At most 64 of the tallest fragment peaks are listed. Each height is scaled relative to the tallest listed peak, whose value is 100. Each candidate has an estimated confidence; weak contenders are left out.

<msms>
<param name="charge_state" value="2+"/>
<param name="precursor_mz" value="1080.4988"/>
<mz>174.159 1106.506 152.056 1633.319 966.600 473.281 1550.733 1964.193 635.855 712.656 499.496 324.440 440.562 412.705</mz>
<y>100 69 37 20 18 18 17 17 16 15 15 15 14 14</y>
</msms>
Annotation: 473.281 -> y5; 1106.506 -> y10; 1550.733 -> y14
Potential peptides:
* FYNANLTTEPEEYDAVGAR	60%
Precursor neutral mass: 2158.983 Da

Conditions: Sample from Caenorhabditis elegans. Sample conditions: material: whole worm lysate, RNA bait pulldown; time: gravid adult; medium: NGM plates with E. coli HB101. Proteolysis was carried out with trypsin. Tandem mass spectra were obtained on Q Exactive. Multiply charged fragments may be listed at their singly charged m/z, since the data were charge-deconvoluted.